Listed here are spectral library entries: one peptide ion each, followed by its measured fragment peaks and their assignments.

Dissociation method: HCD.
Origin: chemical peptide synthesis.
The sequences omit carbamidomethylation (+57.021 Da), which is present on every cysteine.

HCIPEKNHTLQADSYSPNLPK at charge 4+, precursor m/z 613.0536
```
1091.545 -- 3 (y10)
1020.505 -- 3 (y9)
941.435 -- 4 (b16(2+))
932.437 -- 3 (b16-H2O(2+))
905.476 -- 6 (y8)
897.915 -- 3 (b15(2+))
889.418 -- 3 (b15-H2O(2+) iso1)
888.911 -- 3 (b15-H2O(2+))
886.455 -- 3
869.436 -- 3
834.412 -- 7 (y15-NH3(2+))
833.901 -- 4
819.900 -- 3
818.907 -- 3
818.442 -- 6 (y7)
816.383 -- 13 (b14(2+))
807.376 -- 8 (b14-H2O(2+))
803.451 -- 6
802.449 -- 6
798.898 -- 7
798.396 -- 5
789.931 -- 6
788.398 -- 4
772.868 -- 8 (b13(2+))
764.896 -- 4
752.882 -- 3
740.887 -- 4
740.394 -- 5
719.361 -- 6
715.357 -- 4 (b12(2+))
708.407 -- 5
689.391 -- 4
680.339 -- 4 (y18(3+))
679.838 -- 3 (b11(2+))
676.374 -- 3
655.378 -- 26 (y6)
627.958 -- 5 (b16(3+))
622.290 -- 6
621.961 -- 3
615.804 -- 5 (b10(2+))
609.053 -- 18 (precursor-NH3(4+) iso1)
608.802 -- 15 (precursor-NH3(4+))
608.550 -- 12 (precursor-H2O(4+))
606.980 -- 100
605.286 -- 6
604.797 -- 7
604.550 -- 5
604.315 -- 7
603.804 -- 5
601.307 -- 5
599.284 -- 4
597.295 -- 3
591.308 -- 5
589.616 -- 4
589.279 -- 3
583.943 -- 10
583.612 -- 9
579.365 -- 3
578.279 -- 8
568.345 -- 23 (y5)
559.279 -- 4
556.782 -- 3
556.270 -- 4
544.591 -- 15 (b14(3+))
542.762 -- 10
538.590 -- 4
535.288 -- 9
526.263 -- 6
520.755 -- 5
515.582 -- 15 (b13(3+))
508.249 -- 3
477.242 -- 3 (b12(3+))
461.771 -- 4
458.237 -- 3
453.561 -- 5 (b11(3+))
411.182 -- 5 (b3)
402.228 -- 9
401.727 -- 9
399.188 -- 3
341.145 -- 4
328.193 -- 7 (y6(2+))
325.188 -- 3 (internal-PNL)
298.098 -- 4 (b2)
284.676 -- 5 (y5(2+))
259.093 -- 3
251.103 -- 3
244.166 -- 9 (y2)
242.149 -- 3
223.107 -- 3
217.082 -- 3
212.103 -- 3
204.134 -- 3
201.124 -- 3
201.087 -- 8
173.092 -- 5
171.113 -- 5
147.113 -- 4 (y1)
143.118 -- 4
136.076 -- 14 (immonium Y)
129.102 -- 5 (y1-H2O)
```
How sure: 99%

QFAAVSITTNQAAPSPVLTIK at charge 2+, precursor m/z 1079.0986
```
1847.424 -- 4
1811.023 -- 9 (y18)
1739.986 -- 9 (y17)
1683.890 -- 4
1640.918 -- 47 (y16)
1553.891 -- 9 (y15)
1500.787 -- 4
1487.729 -- 4
1455.758 -- 33
1454.756 -- 12
1440.805 -- 64 (y14)
1407.685 -- 5
1406.673 -- 5
1339.759 -- 21 (y13)
1326.742 -- 5
1303.666 -- 22 (b13)
1285.659 -- 9 (b13-H2O)
1246.653 -- 7
1238.708 -- 13 (y12)
1232.635 -- 13 (b12)
1215.605 -- 9 (b12-NH3)
1214.617 -- 6 (b12-H2O)
1172.576 -- 4
1161.593 -- 6 (b11)
1144.552 -- 5 (b11-NH3)
1139.546 -- 4
1124.664 -- 13 (y11)
1083.602 -- 5
1071.018 -- 6
1070.088 -- 44 (precursor-H2O(2+))
1069.542 -- 14
1061.578 -- 6
1058.826 -- 4
1054.016 -- 4
1052.564 -- 6
1050.997 -- 4
1050.549 -- 4
1047.519 -- 6
1032.499 -- 5
1026.027 -- 4
996.606 -- 27 (y10)
984.529 -- 6
972.991 -- 4
952.926 -- 4
939.536 -- 4
938.551 -- 4
925.572 -- 47 (y9)
914.418 -- 6
913.504 -- 13
901.482 -- 5 (b9-H2O)
886.984 -- 4
883.469 -- 5
880.412 -- 4
868.364 -- 4
854.534 -- 100 (y8)
818.441 -- 5 (b8)
726.450 -- 12
717.391 -- 10 (b7)
701.365 -- 6
699.385 -- 8 (b7-H2O)
683.371 -- 8
682.359 -- 5
680.585 -- 4
670.450 -- 14 (y6)
665.360 -- 5
638.283 -- 5
604.310 -- 10 (b6)
600.313 -- 14
587.287 -- 6 (b6-NH3)
586.296 -- 6 (b6-H2O)
569.272 -- 5
568.316 -- 5
535.811 -- 4
517.277 -- 25 (b5)
514.317 -- 5
509.242 -- 38
500.250 -- 17 (b5-NH3)
489.282 -- 8 (a5)
474.328 -- 18 (y4)
472.254 -- 5
458.236 -- 4
429.644 -- 4
418.208 -- 18 (b4)
401.182 -- 8 (b4-NH3)
389.218 -- 6 (internal-FAAV)
361.245 -- 17 (y3)
347.170 -- 6 (b3)
330.144 -- 5 (b3-NH3)
276.134 -- 6 (b2)
272.171 -- 5
260.196 -- 5 (y2)
175.119 -- 7
147.436 -- 5
147.429 -- 7
147.423 -- 7
147.412 -- 7
147.406 -- 5
147.400 -- 5
147.388 -- 6
147.113 -- 4 (y1)
```
How sure: 99%

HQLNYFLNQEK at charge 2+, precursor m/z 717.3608
```
1355.426 -- 5
1328.633 -- 5
1322.464 -- 4
1297.655 -- 11
1296.668 -- 40 (y10)
1287.599 -- 10 (b10)
1279.645 -- 8
1185.144 -- 4
1168.597 -- 100 (y9)
1158.570 -- 7 (b9)
1151.568 -- 6 (y9-NH3)
1058.136 -- 4
1055.516 -- 40 (y8)
1038.504 -- 5
1030.504 -- 12 (b8)
990.497 -- 6
942.448 -- 4
941.468 -- 21 (y7)
937.926 -- 4
928.924 -- 5
919.449 -- 4
917.450 -- 12
916.463 -- 26 (b7)
899.443 -- 4 (b7-NH3)
893.414 -- 5
888.460 -- 4
876.413 -- 5
808.875 -- 4
808.389 -- 4
803.385 -- 20 (b6)
781.333 -- 7
779.398 -- 7
778.410 -- 19 (y6)
775.384 -- 6 (a6)
751.413 -- 4
743.869 -- 5
719.348 -- 5
708.849 -- 64 (precursor-NH3(2+))
708.363 -- 26 (precursor-H2O(2+))
707.842 -- 9
706.865 -- 4
703.464 -- 4
699.843 -- 52
699.340 -- 5
694.853 -- 6
691.322 -- 8
684.873 -- 25
675.856 -- 5
656.312 -- 13 (b5)
652.306 -- 5
649.322 -- 5
648.831 -- 11 (y10(2+))
644.306 -- 4 (b10(2+))
643.286 -- 5
639.830 -- 20 (y10-H2O(2+))
635.806 -- 5
631.346 -- 20 (y5)
626.849 -- 8
579.783 -- 6 (b9(2+))
536.330 -- 4
519.263 -- 4
518.253 -- 28 (y4)
501.232 -- 8 (y4-NH3)
493.249 -- 15 (b4)
471.237 -- 5 (y7(2+))
470.236 -- 4
439.204 -- 5
404.213 -- 12 (y3)
403.015 -- 4
387.185 -- 10 (y3-NH3)
386.203 -- 5 (y3-H2O)
379.207 -- 17 (b3)
361.197 -- 14 (b3-H2O)
344.174 -- 5
341.355 -- 3
339.165 -- 4
328.202 -- 3
296.464 -- 4
294.183 -- 4
276.154 -- 12 (y2)
266.124 -- 95 (b2)
258.144 -- 11 (y2-H2O)
258.108 -- 6 (internal-QE)
249.098 -- 31 (b2-NH3)
248.113 -- 13 (b2-H2O)
243.106 -- 5 (internal-NQ)
242.149 -- 6 (internal-QL)
215.139 -- 4
167.804 -- 4
155.092 -- 20
147.113 -- 17 (y1)
138.066 -- 2
130.086 -- 4 (y1-NH3)
129.101 -- 10 (y1-H2O)
126.458 -- 2
117.171 -- 2
110.071 -- 56 (immonium H)
101.070 -- 1 (immonium Q)
```
How sure: 99%